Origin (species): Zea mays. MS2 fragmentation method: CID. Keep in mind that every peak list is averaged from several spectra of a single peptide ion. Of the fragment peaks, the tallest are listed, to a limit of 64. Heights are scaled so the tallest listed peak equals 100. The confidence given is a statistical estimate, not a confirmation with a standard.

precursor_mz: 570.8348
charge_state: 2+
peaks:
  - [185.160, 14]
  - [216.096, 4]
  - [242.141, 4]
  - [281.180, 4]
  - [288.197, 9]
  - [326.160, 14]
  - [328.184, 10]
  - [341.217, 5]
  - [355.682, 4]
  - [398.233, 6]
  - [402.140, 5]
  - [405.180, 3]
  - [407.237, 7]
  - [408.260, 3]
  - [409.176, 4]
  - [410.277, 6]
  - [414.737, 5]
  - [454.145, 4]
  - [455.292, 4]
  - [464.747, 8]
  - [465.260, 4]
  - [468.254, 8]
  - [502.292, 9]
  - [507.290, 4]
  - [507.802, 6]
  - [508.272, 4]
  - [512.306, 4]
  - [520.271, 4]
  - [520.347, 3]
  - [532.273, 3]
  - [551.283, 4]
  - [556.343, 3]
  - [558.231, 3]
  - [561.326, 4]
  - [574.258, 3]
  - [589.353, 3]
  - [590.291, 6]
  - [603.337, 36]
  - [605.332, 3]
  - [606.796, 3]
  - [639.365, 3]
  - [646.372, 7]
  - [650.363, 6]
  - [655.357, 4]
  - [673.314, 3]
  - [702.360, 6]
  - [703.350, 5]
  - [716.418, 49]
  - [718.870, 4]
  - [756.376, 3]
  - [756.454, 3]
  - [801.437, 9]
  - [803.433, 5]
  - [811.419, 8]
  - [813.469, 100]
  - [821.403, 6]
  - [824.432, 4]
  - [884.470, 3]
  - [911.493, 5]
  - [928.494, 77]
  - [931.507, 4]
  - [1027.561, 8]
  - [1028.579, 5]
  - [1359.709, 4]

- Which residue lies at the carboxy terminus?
  That is arginine (R).

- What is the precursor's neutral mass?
  Taking the proton mass 1.00728 off the m/z and then multiplying by 2 gives 1139.655 Da.

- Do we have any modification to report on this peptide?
  The answer is no.

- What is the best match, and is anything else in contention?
  1) LVDPLTVDLR: 99%

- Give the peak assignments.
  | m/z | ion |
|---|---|
| 288.20 | y2 |
| 502.29 | y4 |
| 603.34 | y5 |
| 716.42 | y6 |
| 813.47 | y7 |
| 407.24 | y7++ |
| 928.49 | y8 |
| 464.75 | y8++ |
| 1027.56 | y9 |
| 328.18 | b3 |
| 639.37 | b6 |
| 398.23 | y7-H2O++ |
| 185.16 | a2 |
| 326.16 | internal DPL |
| 1028.58 | y9 13C |

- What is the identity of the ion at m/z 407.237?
  What appears at m/z 407.237 is y7++, namely the last 7 residues (PLTVDLR), charge 2+.

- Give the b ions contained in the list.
  b3 and b6.